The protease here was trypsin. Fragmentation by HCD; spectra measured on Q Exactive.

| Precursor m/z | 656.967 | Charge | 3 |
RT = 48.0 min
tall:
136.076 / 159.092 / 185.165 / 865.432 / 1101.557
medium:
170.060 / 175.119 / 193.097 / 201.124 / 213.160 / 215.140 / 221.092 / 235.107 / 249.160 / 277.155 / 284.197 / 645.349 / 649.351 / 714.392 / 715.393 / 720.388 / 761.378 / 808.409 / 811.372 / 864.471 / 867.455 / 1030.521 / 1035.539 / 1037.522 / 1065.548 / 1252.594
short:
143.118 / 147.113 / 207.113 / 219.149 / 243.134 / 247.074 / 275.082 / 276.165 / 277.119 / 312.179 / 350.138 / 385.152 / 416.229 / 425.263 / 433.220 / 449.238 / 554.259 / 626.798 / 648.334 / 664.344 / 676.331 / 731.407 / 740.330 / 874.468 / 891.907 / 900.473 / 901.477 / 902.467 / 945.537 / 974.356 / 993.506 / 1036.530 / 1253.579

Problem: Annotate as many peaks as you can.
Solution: 175.119 -> y1, 312.179 -> y2, 425.263 -> y3, 645.349 -> y5, 808.409 -> y6, 865.432 -> y7, 433.220 -> y7 2+, 1035.539 -> y9, 1252.594 -> y11, 626.798 -> y11 2+, 676.331 -> y12 2+, 891.907 -> y17 2+, 275.082 -> GC[Carbamidomethyl]G internal, 136.076 -> Y immonium, 159.092 -> W immonium

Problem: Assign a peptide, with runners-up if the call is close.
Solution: WGGEGMVGC[Carbamidomethyl]GIGYGYLHR
How sure: confident

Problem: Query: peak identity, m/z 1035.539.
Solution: m/z 1035.539 is labelled y9, which refers to the last 9 residues (GIGYGYLHR), charge 1+.

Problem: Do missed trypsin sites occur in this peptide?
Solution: There are none.

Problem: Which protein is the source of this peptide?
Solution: PDZ GRASP-type domain-containing protein (PSYICH_LOCUS8439, A0A9P0CYC2), residues 184 to 201.